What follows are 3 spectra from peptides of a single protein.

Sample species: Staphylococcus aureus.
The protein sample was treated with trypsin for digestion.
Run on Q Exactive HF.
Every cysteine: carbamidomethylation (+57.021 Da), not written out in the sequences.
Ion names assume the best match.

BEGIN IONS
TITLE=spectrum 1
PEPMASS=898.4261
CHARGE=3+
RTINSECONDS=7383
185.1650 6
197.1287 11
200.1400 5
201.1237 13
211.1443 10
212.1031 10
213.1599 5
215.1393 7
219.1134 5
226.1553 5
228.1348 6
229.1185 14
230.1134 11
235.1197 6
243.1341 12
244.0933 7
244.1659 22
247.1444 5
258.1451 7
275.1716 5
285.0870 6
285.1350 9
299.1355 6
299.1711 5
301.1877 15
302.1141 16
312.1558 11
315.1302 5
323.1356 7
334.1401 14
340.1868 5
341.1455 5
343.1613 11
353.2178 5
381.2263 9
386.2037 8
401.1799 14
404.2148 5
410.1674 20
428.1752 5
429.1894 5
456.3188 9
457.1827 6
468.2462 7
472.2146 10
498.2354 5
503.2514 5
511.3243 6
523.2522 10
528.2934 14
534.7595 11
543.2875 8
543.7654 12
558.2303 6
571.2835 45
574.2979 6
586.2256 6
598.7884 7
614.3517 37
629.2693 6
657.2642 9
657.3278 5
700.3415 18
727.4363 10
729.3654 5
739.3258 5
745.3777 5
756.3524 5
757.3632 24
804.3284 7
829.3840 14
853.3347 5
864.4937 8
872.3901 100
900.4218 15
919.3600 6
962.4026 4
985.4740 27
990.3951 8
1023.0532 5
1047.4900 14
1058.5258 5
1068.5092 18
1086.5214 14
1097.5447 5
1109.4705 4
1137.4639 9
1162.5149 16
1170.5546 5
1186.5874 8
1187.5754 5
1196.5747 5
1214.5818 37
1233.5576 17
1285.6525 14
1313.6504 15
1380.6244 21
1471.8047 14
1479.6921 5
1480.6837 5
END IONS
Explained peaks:
- 197.1287: internal-LT-H2O
- 200.1400: internal-QV-CO
- 201.1237: internal-DL-CO
- 212.1031: internal-TQ-H2O
- 215.1393: internal-LT
- 219.1134: internal-FA
- 226.1553: y2-H2O
- 228.1348: internal-QV
- 229.1185: internal-DL
- 230.1134: internal-TQ
- 235.1197: internal-HP
- 244.1659: y2
- 247.1444: internal-VF
- 285.1350: internal-FH
- 302.1141: internal-WD
- 334.1401: internal-FAD
- 381.2263: y3
- 401.1799: b3
- 457.1827: internal-GDFH
- 472.2146: b4
- 528.2934: y4
- 534.7595: b9-H2O^2
- 543.2875: a5
- 543.7654: b9^2
- 571.2835: b5
- 598.7884: b10-H2O^2
- 657.3278: b11^2
- 700.3415: y6
- 729.3654: a6
- 757.3632: b6
- 829.3840: y7
- 872.3901: b7
- 900.4218: y8
- 985.4740: b8
- 1047.4900: y9
- 1058.5258: a9
- 1068.5092: b9-H2O
- 1086.5214: b9
- 1162.5149: y10
- 1186.5874: a10
- 1196.5747: b10-H2O
- 1214.5818: b10
- 1233.5576: y11
- 1285.6525: a11
- 1313.6504: b11
- 1380.6244: y12
- 1479.6921: y13
- 1480.6837: y13 isotope
Best match: REDAVWDLTQVFADFAEGDFHPK
Confidence: 0.99
Alternative assignments: nothing close

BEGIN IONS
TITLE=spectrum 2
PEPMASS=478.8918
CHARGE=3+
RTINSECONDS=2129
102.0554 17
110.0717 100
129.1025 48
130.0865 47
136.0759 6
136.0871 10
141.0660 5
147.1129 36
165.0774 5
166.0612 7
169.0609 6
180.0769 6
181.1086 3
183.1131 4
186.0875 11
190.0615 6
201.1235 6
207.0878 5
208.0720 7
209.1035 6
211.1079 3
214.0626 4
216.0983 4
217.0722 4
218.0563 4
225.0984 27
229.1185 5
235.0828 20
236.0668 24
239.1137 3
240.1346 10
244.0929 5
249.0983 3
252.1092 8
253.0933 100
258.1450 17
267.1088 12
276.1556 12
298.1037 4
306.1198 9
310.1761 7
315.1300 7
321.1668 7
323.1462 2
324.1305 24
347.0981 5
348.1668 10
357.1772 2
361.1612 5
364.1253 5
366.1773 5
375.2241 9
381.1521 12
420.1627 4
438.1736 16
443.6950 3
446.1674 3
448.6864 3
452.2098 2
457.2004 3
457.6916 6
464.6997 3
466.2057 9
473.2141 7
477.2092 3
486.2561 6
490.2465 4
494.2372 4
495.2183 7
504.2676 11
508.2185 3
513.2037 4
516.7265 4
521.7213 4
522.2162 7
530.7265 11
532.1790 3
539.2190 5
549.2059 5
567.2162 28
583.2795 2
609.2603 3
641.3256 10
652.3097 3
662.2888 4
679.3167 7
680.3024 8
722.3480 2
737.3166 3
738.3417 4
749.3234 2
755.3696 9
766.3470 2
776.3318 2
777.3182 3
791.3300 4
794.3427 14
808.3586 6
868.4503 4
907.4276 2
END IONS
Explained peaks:
- 102.0554: E immonium
- 110.0717: H immonium
- 129.1025: y1-H2O
- 130.0865: y1-NH3
- 147.1129: y1
- 181.1086: internal-HA-CO
- 186.0875: internal-AN
- 201.1235: internal-EV-CO
- 209.1035: internal-HA
- 211.1079: internal-EV-H2O
- 216.0983: internal-NE-CO
- 225.0984: a2
- 229.1185: internal-EV
- 235.0828: b2-H2O
- 239.1137: internal-HE-CO
- 244.0929: internal-NE
- 249.0983: internal-HE-H2O
- 252.1092: internal-NH
- 253.0933: b2
- 258.1450: y2-H2O
- 267.1088: internal-HE
- 276.1556: y2
- 306.1198: b3-H2O
- 315.1300: internal-ANE
- 321.1668: y5^2
- 323.1462: internal-HAN
- 324.1305: b3
- 348.1668: internal-HEV-H2O
- 357.1772: internal-NEL
- 366.1773: internal-HEV
- 375.2241: y3
- 381.1521: internal-NHE
- 420.1627: b4-H2O
- 438.1736: b4
- 457.2004: b8-H2O^2
- 457.6916: b8-NH3^2
- 466.2057: b8^2
- 473.2141: p-NH3^3
- 486.2561: y4-H2O
- 490.2465: y8-H2O^2
- 494.2372: internal-ELNH
- 495.2183: internal-HEVE
- 504.2676: y4
- 521.7213: b9-H2O^2
- 522.2162: b9-NH3^2
- 530.7265: b9^2
- 539.2190: a5
- 549.2059: b5-H2O
- 567.2162: b5
- 583.2795: y10-NH3^2
- 641.3256: y5
- 652.3097: a6
- 662.2888: b6-H2O
- 680.3024: b6
- 738.3417: y6-NH3
- 755.3696: y6
- 766.3470: a7
- 776.3318: b7-H2O
- 777.3182: b7-NH3
- 794.3427: b7
- 868.4503: y7
Best match: DHANELNHEVEK
Confidence: 0.99
Alternative assignments: nothing close

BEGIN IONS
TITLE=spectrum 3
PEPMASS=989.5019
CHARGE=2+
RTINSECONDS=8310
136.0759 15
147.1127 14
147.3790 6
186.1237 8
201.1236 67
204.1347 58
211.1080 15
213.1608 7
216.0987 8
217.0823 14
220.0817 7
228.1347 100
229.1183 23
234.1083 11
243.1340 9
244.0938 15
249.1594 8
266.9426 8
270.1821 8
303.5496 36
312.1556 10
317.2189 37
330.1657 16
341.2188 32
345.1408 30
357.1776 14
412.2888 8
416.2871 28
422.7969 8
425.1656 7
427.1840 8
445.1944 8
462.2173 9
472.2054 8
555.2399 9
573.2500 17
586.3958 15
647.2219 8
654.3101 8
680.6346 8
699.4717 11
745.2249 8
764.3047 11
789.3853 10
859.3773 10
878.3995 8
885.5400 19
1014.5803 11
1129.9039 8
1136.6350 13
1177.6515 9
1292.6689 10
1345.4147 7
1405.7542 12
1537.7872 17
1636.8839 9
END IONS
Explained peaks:
- 136.0759: Y immonium
- 147.1127: y1
- 186.1237: y2-H2O
- 201.1236: a2
- 204.1347: y2
- 211.1080: b2-H2O
- 213.1608: internal-IV
- 216.0987: internal-DQ-CO
- 217.0823: internal-TD
- 229.1183: b2
- 243.1340: internal-EL
- 244.0938: internal-DQ
- 270.1821: internal-GIV
- 312.1556: b3-H2O
- 317.2189: y3
- 330.1657: b3
- 345.1408: internal-TDQ
- 357.1776: internal-DQL
- 416.2871: y4
- 427.1840: b4-H2O
- 445.1944: b4
- 472.2054: internal-DQLD
- 555.2399: b5-H2O
- 573.2500: b5
- 586.3958: y6
- 699.4717: y7
- 885.5400: y9
- 1014.5803: y10
- 1177.6515: y11
- 1292.6689: y12
- 1405.7542: y13
Best match: DITDQLDYEGELGIVIGK
Confidence: 0.99
Alternative assignments: nothing close

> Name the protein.
Uncharacterized protein SAV0968 (SAV0968, Q99VC2).

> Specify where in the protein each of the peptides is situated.
REDAVWDLTQVFADFAEGDFHPK (20-42), DHANELNHEVEK (104-115), DITDQLDYEGELGIVIGK (138-155).

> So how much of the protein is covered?
18% coverage, from 53 of 300 residues.